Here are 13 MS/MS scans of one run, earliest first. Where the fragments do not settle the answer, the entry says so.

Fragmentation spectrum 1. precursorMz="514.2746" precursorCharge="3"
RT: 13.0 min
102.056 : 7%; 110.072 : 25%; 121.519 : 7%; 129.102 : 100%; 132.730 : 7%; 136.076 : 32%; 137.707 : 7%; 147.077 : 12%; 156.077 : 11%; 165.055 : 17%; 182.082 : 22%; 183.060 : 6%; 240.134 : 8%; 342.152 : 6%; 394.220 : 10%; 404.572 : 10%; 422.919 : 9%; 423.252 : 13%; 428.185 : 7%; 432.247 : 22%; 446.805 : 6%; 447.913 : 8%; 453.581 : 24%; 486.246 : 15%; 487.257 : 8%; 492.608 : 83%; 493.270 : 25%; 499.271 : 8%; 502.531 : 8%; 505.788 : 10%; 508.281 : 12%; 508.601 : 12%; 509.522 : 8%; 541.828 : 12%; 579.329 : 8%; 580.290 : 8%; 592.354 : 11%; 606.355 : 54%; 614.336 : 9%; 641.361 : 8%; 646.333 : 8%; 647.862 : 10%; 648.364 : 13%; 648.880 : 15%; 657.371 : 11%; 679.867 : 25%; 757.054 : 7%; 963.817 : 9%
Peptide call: no confident match
Observed mass: 1539.802 Da

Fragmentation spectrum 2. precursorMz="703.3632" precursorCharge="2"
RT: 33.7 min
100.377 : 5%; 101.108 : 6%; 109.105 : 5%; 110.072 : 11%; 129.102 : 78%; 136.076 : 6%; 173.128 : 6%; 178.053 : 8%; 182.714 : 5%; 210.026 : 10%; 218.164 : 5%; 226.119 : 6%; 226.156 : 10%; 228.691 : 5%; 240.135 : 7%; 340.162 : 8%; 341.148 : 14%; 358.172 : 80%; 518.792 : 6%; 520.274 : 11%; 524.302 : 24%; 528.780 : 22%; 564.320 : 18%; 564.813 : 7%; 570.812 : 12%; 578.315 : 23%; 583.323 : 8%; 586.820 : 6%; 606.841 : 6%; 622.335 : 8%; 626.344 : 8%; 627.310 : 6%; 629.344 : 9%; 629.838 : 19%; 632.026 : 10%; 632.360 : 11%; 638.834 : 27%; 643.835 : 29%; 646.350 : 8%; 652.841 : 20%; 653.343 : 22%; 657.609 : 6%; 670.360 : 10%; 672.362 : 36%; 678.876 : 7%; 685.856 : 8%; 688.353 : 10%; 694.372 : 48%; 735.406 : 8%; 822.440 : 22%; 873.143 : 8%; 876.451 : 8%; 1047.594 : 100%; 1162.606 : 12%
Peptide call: unassigned
Observed mass: 1404.712 Da

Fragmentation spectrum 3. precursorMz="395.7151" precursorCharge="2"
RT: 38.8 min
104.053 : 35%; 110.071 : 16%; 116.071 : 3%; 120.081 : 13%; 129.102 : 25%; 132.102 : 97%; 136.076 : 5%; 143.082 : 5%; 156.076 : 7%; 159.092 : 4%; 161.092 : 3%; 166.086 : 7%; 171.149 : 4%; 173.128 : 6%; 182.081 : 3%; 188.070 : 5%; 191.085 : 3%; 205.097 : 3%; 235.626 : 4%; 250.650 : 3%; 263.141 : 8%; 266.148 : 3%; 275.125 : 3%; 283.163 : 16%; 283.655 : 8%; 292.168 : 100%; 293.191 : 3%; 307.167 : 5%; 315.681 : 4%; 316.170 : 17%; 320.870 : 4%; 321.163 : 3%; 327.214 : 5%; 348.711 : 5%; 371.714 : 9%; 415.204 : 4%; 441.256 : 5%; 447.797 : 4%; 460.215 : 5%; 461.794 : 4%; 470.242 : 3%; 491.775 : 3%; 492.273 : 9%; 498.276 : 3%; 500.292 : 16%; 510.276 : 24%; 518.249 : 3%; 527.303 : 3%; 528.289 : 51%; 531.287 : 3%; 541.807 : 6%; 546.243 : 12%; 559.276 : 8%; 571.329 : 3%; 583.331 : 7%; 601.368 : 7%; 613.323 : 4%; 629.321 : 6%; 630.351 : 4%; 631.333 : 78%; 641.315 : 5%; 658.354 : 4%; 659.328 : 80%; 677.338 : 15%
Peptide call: LGRGGSML, 90%
Mods: none
Formula: C32H59N11O10S
Backbone bonds with an ion: 5 of 7
Observed mass: 789.416 Da
Ion assignments:
132.10,y1+
263.14,y2+
677.34,y7+
327.21,b3+
441.26,b5+
528.29,b6+
659.33,b7+
510.28,b6-H2O+
641.32,b7-H2O+
321.16,b7-H2O++
500.29,a6+
631.33,a7+
104.05,M immonium

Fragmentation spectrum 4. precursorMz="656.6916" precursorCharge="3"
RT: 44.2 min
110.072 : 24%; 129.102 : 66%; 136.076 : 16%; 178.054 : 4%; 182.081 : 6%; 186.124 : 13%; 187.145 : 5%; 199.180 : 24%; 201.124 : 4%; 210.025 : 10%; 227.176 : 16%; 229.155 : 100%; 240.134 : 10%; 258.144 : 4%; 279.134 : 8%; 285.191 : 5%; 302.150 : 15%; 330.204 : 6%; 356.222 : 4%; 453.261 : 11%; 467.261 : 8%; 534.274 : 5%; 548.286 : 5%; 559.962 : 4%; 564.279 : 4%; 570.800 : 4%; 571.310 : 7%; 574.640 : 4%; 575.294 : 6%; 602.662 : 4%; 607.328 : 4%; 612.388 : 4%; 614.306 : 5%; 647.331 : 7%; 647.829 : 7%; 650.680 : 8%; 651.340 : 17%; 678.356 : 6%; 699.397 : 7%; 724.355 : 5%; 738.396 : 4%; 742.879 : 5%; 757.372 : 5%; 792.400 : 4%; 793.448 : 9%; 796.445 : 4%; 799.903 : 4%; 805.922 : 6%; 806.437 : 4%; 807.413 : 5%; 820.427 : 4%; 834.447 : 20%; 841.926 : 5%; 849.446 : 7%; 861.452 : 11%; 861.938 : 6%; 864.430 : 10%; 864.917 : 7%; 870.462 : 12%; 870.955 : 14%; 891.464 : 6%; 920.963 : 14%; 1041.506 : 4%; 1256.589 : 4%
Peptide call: LLEKGASPHATAKNGYTPL, 98%
Mods: none
Formula: C88H142N24O27
Backbone bonds with an ion: 9 of 18
Observed mass: 1967.053 Da
Ion assignments:
229.16,y2+
330.20,y3+
742.88,y15++
227.18,b2+
356.22,b3+
699.40,b7+
796.45,b8+
467.26,b9++
738.40,b15++
870.46,b17++
861.45,b17-H2O++
861.94,b17-NH3++
199.18,a2+
650.68,parent-H2O+++
110.07,H immonium
136.08,Y immonium

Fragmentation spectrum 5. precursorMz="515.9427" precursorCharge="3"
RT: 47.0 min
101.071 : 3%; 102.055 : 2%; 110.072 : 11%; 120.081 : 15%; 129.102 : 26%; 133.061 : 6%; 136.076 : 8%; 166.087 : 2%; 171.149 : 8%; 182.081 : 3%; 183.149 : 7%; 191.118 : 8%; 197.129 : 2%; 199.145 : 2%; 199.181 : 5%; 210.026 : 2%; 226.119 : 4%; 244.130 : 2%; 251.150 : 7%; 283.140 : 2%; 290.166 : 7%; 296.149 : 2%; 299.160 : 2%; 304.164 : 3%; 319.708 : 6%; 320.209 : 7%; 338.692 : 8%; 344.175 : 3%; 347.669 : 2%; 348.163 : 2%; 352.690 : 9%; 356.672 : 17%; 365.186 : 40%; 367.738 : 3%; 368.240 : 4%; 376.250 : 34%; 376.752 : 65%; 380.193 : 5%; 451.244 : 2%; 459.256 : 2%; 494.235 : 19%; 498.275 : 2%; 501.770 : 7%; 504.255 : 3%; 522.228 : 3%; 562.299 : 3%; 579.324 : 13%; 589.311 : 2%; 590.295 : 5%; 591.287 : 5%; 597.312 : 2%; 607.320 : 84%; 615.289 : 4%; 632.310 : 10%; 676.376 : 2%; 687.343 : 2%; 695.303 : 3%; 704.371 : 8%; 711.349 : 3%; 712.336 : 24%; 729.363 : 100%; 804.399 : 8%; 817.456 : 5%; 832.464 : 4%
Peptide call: LHENLPIPQRNTN, 99%
Mods: none
Formula: C66H108N22O21
Backbone bonds with an ion: 9 of 12
Observed mass: 1544.806 Da
Ion assignments:
133.06,y1+
504.26,y4+
632.31,y5+
729.36,y6+
365.19,y6++
251.15,b2+
380.19,b3+
494.24,b4+
607.32,b5+
304.16,b5++
704.37,b6+
352.69,b6++
817.46,b7+
615.29,y5-NH3+
711.35,y6-H2O+
712.34,y6-NH3+
356.67,y6-NH3++
589.31,b5-H2O+
590.30,b5-NH3+
687.34,b6-NH3+
344.18,b6-NH3++
579.32,a5+
676.38,a6+
226.12,internal PQ
597.31,internal PQRNT
101.07,Q immonium
102.06,E immonium
110.07,H immonium

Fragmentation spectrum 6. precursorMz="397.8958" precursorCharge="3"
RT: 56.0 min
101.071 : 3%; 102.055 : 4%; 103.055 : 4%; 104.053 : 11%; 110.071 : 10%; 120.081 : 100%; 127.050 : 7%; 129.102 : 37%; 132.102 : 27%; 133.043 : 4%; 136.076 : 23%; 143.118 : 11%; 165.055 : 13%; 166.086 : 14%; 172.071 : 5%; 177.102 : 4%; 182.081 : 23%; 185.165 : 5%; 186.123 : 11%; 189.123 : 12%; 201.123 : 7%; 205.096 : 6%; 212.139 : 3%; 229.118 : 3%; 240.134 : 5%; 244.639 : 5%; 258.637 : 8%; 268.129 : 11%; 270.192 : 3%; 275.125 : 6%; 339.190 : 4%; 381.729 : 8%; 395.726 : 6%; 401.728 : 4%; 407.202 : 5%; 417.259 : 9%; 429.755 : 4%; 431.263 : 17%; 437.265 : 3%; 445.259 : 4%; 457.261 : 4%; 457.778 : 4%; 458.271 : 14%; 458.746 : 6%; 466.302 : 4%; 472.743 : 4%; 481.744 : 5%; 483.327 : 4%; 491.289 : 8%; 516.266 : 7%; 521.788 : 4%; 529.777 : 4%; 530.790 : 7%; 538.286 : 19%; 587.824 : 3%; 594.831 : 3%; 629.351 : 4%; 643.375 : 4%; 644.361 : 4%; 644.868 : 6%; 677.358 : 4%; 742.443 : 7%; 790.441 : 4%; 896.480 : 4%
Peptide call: FGKTKDIVNGL, 95%
Mods: none
Formula: C54H90N14O16
Backbone bonds with an ion: 6 of 10
Observed mass: 1190.666 Da
Ion assignments:
132.10,y1+
189.12,y2+
205.10,b2+
677.36,b6+
790.44,b7+
395.73,b7++
445.26,b8++
530.79,b10++
521.79,b10-H2O++
177.10,a2+
120.08,F immonium

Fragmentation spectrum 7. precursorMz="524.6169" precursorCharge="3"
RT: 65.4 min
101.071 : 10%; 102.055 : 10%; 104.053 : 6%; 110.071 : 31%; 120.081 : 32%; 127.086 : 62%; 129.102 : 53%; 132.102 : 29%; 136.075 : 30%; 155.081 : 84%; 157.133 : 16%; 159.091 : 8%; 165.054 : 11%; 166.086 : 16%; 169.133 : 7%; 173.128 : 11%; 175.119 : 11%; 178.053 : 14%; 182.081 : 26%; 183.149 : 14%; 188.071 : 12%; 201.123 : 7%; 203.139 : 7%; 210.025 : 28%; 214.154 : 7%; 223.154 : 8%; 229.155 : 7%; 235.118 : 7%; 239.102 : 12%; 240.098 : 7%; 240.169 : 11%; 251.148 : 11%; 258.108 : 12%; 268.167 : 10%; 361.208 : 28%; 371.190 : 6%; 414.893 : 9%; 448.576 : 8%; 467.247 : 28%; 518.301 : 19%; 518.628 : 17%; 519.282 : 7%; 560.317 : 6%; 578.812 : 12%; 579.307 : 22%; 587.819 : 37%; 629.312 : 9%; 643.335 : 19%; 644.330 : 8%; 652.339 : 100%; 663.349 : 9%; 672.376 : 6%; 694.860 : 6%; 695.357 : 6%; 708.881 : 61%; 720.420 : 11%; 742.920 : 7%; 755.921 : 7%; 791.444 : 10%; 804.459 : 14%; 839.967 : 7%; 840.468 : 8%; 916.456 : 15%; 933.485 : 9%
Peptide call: unknown
Observed mass: 1570.829 Da

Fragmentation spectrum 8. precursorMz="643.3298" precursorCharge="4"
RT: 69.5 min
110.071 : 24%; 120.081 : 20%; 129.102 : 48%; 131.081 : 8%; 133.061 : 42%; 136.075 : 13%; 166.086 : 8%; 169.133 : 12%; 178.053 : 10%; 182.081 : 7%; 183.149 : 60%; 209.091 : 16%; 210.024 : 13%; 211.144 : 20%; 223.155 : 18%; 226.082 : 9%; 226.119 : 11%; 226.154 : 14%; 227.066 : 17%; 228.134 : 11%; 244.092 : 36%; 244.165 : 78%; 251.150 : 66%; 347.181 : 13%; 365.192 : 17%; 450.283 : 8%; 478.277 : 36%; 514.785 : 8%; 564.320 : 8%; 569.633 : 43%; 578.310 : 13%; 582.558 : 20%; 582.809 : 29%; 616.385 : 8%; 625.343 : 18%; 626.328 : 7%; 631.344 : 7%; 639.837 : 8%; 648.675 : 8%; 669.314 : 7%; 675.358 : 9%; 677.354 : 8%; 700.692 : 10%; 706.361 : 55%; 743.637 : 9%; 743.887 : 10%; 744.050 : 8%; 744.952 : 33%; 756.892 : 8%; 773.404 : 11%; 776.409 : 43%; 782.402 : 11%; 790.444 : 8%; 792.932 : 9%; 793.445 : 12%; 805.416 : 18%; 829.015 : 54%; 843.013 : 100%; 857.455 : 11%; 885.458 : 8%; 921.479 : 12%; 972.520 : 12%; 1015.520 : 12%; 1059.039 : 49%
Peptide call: DQPISSTQESGRLEAGGASPKLRW, 90%
Mods: none
Formula: C109H176N34O38
Backbone bonds with an ion: 7 of 23
Observed mass: 2569.290 Da
Ion assignments:
792.93,y15++
857.46,y16++
921.48,y17++
1015.52,y19++
677.35,y19+++
1059.04,y20++
706.36,y20+++
744.05,y21+++
776.41,y22+++
582.56,y22++++
244.09,b2+
226.08,b2-H2O+
227.07,b2-NH3+
582.81,y22++++ isotope

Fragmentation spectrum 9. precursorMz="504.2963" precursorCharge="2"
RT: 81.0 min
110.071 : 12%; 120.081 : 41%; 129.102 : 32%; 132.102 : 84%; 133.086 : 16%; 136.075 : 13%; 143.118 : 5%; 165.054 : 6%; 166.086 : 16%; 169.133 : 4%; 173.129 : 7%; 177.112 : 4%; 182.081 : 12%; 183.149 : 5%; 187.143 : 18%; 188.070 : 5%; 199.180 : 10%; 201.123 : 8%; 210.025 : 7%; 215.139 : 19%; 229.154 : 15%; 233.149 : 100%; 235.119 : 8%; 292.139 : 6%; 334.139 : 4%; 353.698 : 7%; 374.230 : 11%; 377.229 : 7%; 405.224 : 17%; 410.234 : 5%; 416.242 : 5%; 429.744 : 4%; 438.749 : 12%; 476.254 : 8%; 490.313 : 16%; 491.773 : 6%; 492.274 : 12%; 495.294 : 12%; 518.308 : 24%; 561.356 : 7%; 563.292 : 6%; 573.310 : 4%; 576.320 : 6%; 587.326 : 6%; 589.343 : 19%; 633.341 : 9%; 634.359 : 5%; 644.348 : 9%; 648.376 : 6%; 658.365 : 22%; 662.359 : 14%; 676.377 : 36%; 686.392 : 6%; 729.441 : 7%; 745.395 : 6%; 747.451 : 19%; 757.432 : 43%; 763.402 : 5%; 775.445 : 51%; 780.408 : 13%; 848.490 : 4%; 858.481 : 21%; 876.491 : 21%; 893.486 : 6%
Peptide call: LGPHIASVTL, 95%
Mods: none
Formula: C46H78N12O13
Backbone bonds with an ion: 6 of 9
Observed mass: 1006.578 Da
Ion assignments:
132.10,y1+
233.15,y2+
405.22,b4+
518.31,b5+
589.34,b6+
676.38,b7+
775.45,b8+
876.49,b9+
438.75,b9++
215.14,y2-H2O+
410.23,y8-H2O++
658.37,b7-H2O+
757.43,b8-H2O+
858.48,b9-H2O+
429.74,b9-H2O++
143.12,a2+
377.23,a4+
490.31,a5+
747.45,a8+
495.29,parent-H2O++
173.13,internal VT-CO
201.12,internal VT
235.12,internal PH
292.14,internal GPH
110.07,H immonium

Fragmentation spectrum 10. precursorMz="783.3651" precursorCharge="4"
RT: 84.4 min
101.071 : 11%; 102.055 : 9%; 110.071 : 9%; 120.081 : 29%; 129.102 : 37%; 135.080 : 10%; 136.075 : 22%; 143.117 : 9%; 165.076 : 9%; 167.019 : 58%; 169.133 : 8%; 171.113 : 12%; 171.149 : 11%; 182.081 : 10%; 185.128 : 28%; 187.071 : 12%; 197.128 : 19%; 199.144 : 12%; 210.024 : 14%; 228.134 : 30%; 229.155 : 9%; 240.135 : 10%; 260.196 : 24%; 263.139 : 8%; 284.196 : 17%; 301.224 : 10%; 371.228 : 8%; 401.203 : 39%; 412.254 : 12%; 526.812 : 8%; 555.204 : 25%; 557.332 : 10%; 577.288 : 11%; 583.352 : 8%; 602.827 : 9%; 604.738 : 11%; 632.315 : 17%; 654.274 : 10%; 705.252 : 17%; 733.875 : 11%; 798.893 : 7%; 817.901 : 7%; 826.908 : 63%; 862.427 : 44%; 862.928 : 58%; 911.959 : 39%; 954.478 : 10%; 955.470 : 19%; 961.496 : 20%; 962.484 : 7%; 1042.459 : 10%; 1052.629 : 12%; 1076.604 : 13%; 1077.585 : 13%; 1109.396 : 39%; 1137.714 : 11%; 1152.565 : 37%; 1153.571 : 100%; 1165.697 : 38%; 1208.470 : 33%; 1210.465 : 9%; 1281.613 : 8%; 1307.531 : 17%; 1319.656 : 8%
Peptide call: none found
Observed mass: 3129.431 Da

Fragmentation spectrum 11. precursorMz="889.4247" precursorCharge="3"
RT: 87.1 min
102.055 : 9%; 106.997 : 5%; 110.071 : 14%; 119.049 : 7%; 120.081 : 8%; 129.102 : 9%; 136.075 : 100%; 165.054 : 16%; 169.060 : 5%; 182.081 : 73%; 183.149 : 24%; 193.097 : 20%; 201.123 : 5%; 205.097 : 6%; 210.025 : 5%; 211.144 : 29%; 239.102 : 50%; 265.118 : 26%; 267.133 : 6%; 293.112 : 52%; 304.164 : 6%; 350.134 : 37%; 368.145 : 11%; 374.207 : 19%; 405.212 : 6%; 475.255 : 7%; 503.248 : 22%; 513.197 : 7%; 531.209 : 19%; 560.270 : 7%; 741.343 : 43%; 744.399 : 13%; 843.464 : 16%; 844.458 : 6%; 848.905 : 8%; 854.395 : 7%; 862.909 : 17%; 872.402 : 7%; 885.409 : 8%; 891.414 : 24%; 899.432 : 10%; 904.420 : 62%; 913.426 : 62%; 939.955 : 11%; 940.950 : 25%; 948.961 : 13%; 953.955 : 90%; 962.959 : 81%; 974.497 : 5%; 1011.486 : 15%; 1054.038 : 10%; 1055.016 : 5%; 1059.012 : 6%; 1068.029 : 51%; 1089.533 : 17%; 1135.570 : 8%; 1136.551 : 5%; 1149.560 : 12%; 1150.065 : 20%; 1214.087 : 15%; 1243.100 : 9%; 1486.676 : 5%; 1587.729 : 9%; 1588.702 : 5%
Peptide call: no reliable match
Observed mass: 2665.252 Da

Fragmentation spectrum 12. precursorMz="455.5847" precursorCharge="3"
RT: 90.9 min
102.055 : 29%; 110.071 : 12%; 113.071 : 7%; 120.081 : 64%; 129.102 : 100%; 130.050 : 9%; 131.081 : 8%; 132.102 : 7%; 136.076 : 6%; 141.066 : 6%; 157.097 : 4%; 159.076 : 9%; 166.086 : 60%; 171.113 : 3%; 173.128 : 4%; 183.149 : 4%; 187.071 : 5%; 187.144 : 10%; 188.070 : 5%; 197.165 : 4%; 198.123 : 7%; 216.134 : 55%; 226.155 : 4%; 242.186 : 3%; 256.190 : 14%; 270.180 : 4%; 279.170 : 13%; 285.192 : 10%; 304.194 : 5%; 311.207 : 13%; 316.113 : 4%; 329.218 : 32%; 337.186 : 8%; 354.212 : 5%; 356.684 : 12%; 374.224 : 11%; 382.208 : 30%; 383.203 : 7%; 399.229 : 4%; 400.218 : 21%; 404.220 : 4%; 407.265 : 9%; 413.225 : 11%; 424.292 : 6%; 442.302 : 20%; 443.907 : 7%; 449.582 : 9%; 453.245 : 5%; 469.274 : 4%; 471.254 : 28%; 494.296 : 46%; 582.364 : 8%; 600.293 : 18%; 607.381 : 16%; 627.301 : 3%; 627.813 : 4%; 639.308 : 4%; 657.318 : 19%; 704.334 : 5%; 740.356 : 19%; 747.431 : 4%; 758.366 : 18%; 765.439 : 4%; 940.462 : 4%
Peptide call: EENSKLGSKLIF, 50%
Observed mass: 1363.732 Da
Ion assignments:
166.09,y1+
279.17,y2+
607.38,y5+
304.19,y5++
758.37,b7+
740.36,b7-H2O+
102.06,a1+
449.58,parent-H2O+++
311.21,internal SKL-H2O
329.22,internal SKL
442.30,internal SKLI
120.08,F immonium

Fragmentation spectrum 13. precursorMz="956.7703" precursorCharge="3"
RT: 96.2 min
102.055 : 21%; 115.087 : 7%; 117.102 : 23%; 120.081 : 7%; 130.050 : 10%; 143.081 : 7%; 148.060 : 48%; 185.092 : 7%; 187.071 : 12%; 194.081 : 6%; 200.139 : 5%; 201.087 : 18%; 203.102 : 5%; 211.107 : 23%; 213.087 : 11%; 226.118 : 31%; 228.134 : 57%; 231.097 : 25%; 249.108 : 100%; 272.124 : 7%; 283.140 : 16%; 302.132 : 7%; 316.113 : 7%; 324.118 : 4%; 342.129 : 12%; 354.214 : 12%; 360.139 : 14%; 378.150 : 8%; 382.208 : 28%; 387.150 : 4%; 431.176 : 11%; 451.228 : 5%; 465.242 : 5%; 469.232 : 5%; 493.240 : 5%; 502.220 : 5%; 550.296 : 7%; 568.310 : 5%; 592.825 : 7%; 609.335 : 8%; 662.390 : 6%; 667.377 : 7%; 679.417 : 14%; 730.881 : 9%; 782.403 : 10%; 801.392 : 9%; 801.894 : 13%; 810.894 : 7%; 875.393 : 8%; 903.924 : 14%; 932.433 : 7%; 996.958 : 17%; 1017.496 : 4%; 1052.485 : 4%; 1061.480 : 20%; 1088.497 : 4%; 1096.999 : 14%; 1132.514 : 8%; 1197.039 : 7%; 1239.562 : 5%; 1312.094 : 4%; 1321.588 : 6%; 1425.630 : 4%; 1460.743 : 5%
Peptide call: VQPQGVSVVDFVRFEC[Carbamidomethyl]GEGEEAAETE, 60%
Observed mass: 2867.289 Da
Ion assignments:
148.06,y1+
249.11,y2+
378.15,y3+
228.13,b2+
609.34,b6+
1017.50,b18++
130.05,y1-H2O+
231.10,y2-H2O+
360.14,y3-H2O+
431.18,y4-H2O+
1312.09,y24-H2O++
211.11,b2-NH3+
493.24,b5-NH3+
200.14,a2+
115.09,internal AA-CO
143.08,internal AA
187.07,internal GE
201.09,internal EA
226.12,internal QP
272.12,internal EAA
283.14,internal PQG
302.13,internal AET
316.11,internal EGE
382.21,internal PQGV
387.15,internal GEEA
568.31,internal PQGVSV
102.06,E immonium
120.08,F immonium

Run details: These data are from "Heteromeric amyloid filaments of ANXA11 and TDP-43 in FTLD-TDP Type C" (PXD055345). The sample analysed here came from Homo sapiens. The sample: material: prefrontal cortex, sarkosyl-insoluble filament extract; clinical group: FTLD-TDP type C; extract: sarkosyl-insoluble, chymotrypsin digest; fraction: 4. Proteins were cut into peptides with chymotrypsin. The peptide ions were fragmented by HCD; the mass spectrometer was Q Exactive Plus.